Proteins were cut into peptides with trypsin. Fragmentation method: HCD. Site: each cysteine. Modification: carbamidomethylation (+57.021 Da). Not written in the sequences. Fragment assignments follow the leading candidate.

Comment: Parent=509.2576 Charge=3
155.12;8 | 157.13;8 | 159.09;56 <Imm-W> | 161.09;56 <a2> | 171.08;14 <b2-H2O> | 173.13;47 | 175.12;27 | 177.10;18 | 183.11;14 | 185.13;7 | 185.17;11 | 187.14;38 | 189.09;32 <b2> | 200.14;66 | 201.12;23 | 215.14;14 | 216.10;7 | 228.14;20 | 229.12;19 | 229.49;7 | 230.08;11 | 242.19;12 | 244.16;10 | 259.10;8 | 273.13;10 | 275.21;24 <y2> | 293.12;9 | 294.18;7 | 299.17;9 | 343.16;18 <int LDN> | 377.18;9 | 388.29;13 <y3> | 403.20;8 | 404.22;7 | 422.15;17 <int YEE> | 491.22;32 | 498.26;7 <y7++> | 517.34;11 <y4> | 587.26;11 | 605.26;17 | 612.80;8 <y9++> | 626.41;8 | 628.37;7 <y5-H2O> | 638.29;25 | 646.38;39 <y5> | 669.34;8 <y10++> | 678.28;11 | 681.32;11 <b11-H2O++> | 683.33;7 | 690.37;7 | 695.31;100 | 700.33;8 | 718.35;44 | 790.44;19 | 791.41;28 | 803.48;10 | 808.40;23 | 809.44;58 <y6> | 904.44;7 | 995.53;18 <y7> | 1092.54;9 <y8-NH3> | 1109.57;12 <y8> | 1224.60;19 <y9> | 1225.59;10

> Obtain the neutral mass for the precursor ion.
The m/z less the proton mass (1.00728), all multiplied by 3, is 1524.751 Da.

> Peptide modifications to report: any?
Modifications to report: none.

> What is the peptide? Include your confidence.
{"STLDNWYEEIKK": "secure"}

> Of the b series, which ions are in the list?
b2.

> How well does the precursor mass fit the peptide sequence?
Calculated m/z 509.2560 implies an error of +3.2 ppm.